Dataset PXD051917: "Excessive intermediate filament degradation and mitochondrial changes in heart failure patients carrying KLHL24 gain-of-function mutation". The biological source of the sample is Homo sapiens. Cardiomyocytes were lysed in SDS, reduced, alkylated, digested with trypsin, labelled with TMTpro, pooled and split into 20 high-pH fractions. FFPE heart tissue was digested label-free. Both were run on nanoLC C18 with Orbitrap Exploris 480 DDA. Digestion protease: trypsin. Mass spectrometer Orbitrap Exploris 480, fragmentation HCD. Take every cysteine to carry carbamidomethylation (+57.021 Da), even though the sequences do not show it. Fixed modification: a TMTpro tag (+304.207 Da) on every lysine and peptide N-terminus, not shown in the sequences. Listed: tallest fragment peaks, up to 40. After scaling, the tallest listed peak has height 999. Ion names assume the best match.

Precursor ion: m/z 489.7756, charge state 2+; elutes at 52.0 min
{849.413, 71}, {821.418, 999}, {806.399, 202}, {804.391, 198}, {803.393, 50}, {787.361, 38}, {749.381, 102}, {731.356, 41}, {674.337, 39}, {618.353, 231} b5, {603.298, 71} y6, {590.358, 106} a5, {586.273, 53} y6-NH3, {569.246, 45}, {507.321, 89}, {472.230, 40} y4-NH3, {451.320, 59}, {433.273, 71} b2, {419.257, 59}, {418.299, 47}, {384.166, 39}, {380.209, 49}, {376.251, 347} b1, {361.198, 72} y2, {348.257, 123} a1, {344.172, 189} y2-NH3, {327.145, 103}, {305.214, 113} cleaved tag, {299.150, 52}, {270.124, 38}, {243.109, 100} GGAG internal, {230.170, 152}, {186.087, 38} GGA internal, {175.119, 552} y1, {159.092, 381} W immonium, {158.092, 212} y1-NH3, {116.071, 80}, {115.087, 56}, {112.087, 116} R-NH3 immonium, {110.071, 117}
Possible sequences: {"AGGAGWR": "more likely than not"}
Observed mass: 977.537 Da